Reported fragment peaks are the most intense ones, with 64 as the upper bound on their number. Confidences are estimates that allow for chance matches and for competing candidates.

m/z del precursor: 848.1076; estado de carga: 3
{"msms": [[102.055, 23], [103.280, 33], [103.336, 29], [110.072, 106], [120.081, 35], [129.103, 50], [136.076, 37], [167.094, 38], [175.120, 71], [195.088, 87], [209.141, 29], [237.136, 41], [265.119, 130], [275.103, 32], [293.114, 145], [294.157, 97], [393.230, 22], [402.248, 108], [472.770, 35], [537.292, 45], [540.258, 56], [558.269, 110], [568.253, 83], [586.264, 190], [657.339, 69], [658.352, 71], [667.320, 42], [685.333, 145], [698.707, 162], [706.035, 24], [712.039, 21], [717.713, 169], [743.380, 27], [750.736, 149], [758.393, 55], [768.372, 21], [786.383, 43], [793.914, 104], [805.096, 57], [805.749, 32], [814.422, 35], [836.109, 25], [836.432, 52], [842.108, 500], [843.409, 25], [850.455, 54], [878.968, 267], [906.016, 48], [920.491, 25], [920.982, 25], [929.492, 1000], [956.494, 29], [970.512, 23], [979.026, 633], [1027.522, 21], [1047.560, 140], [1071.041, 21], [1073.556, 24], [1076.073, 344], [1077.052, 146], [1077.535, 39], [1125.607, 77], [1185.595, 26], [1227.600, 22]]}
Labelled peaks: {"175.120": "y1+", "402.248": "y3+", "472.770": "y8++", "537.292": "y9++", "658.352": "y11++", "758.393": "y13++", "793.914": "y14++", "850.455": "y15++", "878.968": "y16++", "929.492": "y17++", "979.026": "y18++", "1047.560": "y19++", "1076.073": "y20++", "717.713": "y20+++", "1125.607": "y21++", "750.736": "y21+++", "805.096": "y22+++", "293.114": "b2+", "586.264": "b5+", "685.333": "b6+", "786.383": "b7+", "843.409": "b8+", "956.494": "b9+", "1027.522": "b10+", "1227.600": "b12+", "1071.041": "b20++", "743.380": "y6-NH3+", "814.422": "y7-NH3+", "1185.595": "y10-NH3+", "920.491": "y17-H2O++", "920.982": "y17-NH3++", "970.512": "y18-NH3++", "275.103": "b2-H2O+", "568.253": "b5-H2O+", "667.320": "b6-H2O+", "768.372": "b7-H2O+", "102.055": "a1+", "265.119": "a2+", "558.269": "a5+", "657.339": "a6+", "842.108": "precursor-H2O+++", "167.094": "internal GH-CO", "195.088": "internal GH", "209.141": "internal HV-CO", "237.136": "internal HV", "294.157": "internal VGH", "110.072": "imm H", "136.076": "imm Y"}
Candidate sequences:
1. EYVGHVTGLAAEIEELASRDNLR [99%]
Error: +7.3 ppm | Matched intensity: 88% | Backbone bonds with an ion: 15 of 22 | Protein: Phosphoenolpyruvate synthase (DVU_1833, Q72B07) | Location: 679-701 | Species: Nitratidesulfovibrio vulgaris | Residues the ladder does not order: A11-E12, I13-E14, L16-D20, N21-L22

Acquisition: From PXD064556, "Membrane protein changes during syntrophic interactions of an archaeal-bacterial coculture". The study's record names Nitratidesulfovibrio vulgaris str. Hildenborough and Methanococcus maripaludis S2. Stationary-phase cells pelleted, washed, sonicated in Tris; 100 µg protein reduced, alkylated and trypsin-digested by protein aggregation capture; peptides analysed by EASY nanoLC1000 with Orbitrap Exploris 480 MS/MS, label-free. Sample conditions: material: whole cells; medium: CCMA medium, anaerobic, 37 °C; time: stationary phase. Proteins were subjected to digestion with trypsin. The instrument was Orbitrap Exploris 480, and the fragmentation method was HCD.